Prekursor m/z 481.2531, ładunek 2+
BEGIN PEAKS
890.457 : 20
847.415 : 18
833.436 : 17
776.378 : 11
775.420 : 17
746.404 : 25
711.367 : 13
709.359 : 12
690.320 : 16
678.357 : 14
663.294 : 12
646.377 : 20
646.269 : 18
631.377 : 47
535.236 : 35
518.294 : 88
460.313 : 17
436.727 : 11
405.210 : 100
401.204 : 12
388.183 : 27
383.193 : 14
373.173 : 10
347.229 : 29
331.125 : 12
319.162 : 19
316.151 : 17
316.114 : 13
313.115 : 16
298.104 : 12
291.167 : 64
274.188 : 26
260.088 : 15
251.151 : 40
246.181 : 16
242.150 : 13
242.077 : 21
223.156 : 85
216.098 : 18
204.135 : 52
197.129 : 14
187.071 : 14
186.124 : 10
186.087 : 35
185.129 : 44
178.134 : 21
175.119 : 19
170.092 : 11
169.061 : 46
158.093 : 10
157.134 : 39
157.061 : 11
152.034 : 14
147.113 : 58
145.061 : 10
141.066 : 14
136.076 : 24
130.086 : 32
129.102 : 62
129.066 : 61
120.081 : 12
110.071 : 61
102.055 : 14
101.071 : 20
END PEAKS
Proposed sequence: AGSDLINSGK (99%)
Modifications: none; Chemical formula: C39H68N12O16; Theoretical neutral mass: 960.4876 Da; Precursor mass error: +4.2 ppm; Matched intensity: 47%; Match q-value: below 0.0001; Species: Fusobacterium nucleatum; Residues the ladder does not order: none
What each peak is: 147.113: y1, 204.135: y2, 291.167: y3, 405.210: y4, 518.294: y5, 631.377: y6, 746.404: y7, 833.436: y8, 890.457: y9, 129.066: b2, 216.098: b3, 331.125: b4, 129.102: y1-H2O, 130.086: y1-NH3, 186.124: y2-H2O, 388.183: y4-NH3, 436.727: y9-H2O++, 313.115: b4-H2O, 101.071: a2, 242.077: int(GSD-H2O), 260.088: int(GSD), 316.151: int(SDL), 373.173: int(GSDL)

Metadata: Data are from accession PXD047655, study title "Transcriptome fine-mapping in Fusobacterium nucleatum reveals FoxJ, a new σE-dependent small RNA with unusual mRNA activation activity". Organism of origin: Fusobacterium nucleatum subsp. nucleatum ATCC 23726. For digestion, trypsin was used. For these measurements the instrument was Orbitrap Fusion and fragmentation was done by HCD.